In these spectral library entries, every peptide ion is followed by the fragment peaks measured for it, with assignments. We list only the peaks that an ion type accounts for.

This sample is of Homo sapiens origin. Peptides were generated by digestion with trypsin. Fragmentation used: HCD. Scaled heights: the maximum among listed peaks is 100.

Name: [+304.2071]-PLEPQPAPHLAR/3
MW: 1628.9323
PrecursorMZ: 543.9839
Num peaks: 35
110.071 6 Imm-H
141.102 8 internal-PA-CO
169.097 6 internal-PA
175.119 11 y1
198.123 9 internal-PQ-CO
207.124 3 internal-PH-CO
226.118 28 internal-PQ
235.118 16 internal-PH
246.155 3 y2
248.653 6 y4 2+
297.179 13 y5 2+
305.215 23 whole tag
348.202 4 internal-PHL
359.239 6 y3
381.223 3 y7 2+
403.208 3 internal-PAPH
419.239 3 internal-APHL
487.356 16 a2
496.297 6 y4
515.351 46 b2
516.291 4 internal-PAPHL
576.323 7 y5-NH3
587.328 3 internal-PAPHLA
593.350 42 y5
616.397 15 a3
644.393 99 b3
664.387 9 y6
741.448 4 b4
744.415 6 y7-NH3
761.439 100 y7
869.505 10 b5
872.472 7 y8-NH3
889.495 3 y8
969.522 3 y9-NH3
986.549 11 y9
How sure: 99%